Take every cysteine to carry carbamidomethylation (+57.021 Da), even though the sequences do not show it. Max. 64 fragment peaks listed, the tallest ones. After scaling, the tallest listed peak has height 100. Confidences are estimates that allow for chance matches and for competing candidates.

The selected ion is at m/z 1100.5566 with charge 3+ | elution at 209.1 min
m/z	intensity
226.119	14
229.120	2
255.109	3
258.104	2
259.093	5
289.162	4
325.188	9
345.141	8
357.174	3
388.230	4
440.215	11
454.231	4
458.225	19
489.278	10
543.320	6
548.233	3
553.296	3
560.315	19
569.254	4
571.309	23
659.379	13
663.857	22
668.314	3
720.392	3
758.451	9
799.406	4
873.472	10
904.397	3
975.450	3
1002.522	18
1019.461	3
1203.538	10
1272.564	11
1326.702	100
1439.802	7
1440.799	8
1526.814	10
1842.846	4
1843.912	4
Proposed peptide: ITGADIPMPYATDLENASLPQVEDVVATVNR
Certainty: 0.90
Modified residues: none; Calculated monoisotopic mass: 3298.6391 Da; Precursor error: +2.7 ppm; Cleavages seen: 14 of 30; Stretches of unproven order: I1-D5, P7-M8, P9-A17, P20-V22, N30-R31
Fragment annotation: {"internal PQ": 226.119, "internal DI": 229.120, "y2": 289.162, "b4-H2O": 325.188, "internal TGAD": 345.141, "internal LEN": 357.174, "y3": 388.230, "b5-H2O": 440.215, "internal PQVE": 454.231, "b5": 458.225, "y4": 489.278, "internal PYATD": 548.233, "b6-H2O": 553.296, "y5": 560.315, "internal PQVED": 569.254, "b6": 571.309, "y6": 659.379, "y12^2": 663.857, "y13^2": 720.392, "y7": 758.451, "b8": 799.406, "y8": 873.472, "y9": 1002.522, "y12": 1326.702, "y14": 1526.814, "b18-H2O": 1842.846}

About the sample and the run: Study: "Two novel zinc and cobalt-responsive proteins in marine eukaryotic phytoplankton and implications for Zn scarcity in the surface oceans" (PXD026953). The study asks how marine diatoms respond at the proteome level to scarce zinc and cobalt, and identifies two Zn/Co responsive proteins (ZCRP-A and ZCRP-B). In this dataset, Thalassiosira pseudonana cultures grown with added zinc (no cobalt) or with a range of added cobalt (no zinc) were analysed by label-free global proteomics. The sample: organism: Thalassiosira pseudonana; strain: CCMP1335; material: whole cells; treatment: zinc added (no cobalt); time: log phase; medium: EDTA-buffered trace metal seawater medium. Digestion of the proteins employed trypsin. The instrument was Q Exactive.